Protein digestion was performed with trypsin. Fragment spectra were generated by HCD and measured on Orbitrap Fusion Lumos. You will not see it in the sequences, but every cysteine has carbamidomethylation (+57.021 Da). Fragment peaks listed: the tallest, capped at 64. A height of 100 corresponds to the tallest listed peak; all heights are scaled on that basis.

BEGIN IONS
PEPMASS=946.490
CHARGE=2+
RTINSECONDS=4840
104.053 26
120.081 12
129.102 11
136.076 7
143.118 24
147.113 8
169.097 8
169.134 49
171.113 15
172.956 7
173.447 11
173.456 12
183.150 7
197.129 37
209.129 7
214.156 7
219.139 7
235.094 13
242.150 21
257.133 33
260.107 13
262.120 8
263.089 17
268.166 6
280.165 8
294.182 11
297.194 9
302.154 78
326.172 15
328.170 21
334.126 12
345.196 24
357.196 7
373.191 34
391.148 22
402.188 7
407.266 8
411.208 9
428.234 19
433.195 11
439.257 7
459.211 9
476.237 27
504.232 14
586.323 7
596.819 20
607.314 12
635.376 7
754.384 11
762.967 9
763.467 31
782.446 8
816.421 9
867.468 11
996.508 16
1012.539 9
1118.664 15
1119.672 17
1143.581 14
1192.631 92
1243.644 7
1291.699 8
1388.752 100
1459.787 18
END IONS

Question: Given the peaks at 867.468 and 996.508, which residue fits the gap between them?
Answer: The two peaks differ by 129.040; this matches glutamate (E), residue mass 129.043.

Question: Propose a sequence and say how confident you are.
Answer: GIMMAPVPVELFTEMVK
Confidence in the match: 99%

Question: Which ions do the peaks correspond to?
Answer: 104.053 [immonium M]; 120.081 [immonium F]; 129.102 [y1-18]; 143.118 [a2]; 147.113 [y1]; 169.097 [internal AP]; 169.134 [internal PV-28]; 171.113 [b2]; 197.129 [internal PV]; 235.094 [internal MM-28]; 263.089 [internal MM]; 268.166 [internal APV]; 294.182 [internal PVP]; 302.154 [b3]; 326.172 [internal PVE]; 334.126 [internal MMA]; 433.195 [b4]; 439.257 [internal PVEL]; 476.237 [a5]; 504.232 [b5]; 586.323 [internal PVELF]; 596.819 [y10^2]; 607.314 [y5]; 635.376 [internal PVPVEL]; 754.384 [y6]; 867.468 [y7]; 996.508 [y8]; 1192.631 [y10]; 1291.699 [y11]; 1388.752 [y12]; 1459.787 [y13]

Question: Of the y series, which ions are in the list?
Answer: y1, y5, y6, y7, y8, y10, y11, y12 and y13.

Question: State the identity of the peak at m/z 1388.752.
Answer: At m/z 1388.752: y12, corresponding to the last 12 residues (PVPVELFTEMVK), charge 1+.

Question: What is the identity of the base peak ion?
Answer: m/z 1388.752: y12, the last 12 residues (PVPVELFTEMVK), charge 1+.